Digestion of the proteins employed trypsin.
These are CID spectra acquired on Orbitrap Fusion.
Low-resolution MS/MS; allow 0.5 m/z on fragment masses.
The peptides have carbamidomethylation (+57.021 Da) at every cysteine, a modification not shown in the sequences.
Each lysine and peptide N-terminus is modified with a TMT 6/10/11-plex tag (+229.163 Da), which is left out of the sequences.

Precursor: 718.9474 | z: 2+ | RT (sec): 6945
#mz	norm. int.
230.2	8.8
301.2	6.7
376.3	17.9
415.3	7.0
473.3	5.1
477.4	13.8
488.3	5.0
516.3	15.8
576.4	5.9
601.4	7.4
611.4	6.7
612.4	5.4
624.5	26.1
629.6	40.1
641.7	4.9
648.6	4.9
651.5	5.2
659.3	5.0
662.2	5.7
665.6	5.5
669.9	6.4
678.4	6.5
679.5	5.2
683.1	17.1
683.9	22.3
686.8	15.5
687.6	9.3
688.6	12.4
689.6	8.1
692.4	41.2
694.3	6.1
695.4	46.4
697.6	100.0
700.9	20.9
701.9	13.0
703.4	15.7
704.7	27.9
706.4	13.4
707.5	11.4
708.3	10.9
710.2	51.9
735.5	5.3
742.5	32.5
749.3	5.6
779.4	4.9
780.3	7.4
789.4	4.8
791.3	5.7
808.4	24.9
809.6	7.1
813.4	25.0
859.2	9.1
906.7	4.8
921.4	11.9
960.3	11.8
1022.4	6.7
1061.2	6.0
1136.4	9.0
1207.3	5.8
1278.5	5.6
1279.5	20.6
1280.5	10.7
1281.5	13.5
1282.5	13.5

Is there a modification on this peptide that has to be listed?
No.

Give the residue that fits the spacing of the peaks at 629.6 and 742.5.
That is a gap of 112.9, so it matches leucine or isoleucine (L/I) (residue mass 113.1).

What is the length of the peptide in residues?
9 residues long.

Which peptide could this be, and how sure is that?
ANTLIAFTK
ID confidence: secure
Alternatives: nothing close

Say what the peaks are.
376.3 y1, 477.4 y2, 624.5 y3, 695.4 y4, 808.4 y5, 921.4 y6, 301.2 b1, 415.3 b2, 516.3 b3, 629.6 b4, 742.5 b5, 813.4 b6, 960.3 b7, 678.4 y4-NH3, 611.4 b4-H2O, 488.3 a3, 601.4 a4, 710.2 parent-H2O^2, 809.6 y5 iso1

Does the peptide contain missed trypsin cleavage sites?
No, none.

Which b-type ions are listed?
b1, b2, b3, b4, b5, b6 and b7.

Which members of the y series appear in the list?
y1, y2, y3, y4, y5 and y6.

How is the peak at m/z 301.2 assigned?
The ion b1 accounts for m/z 301.2: the first residue (A), charge 1+.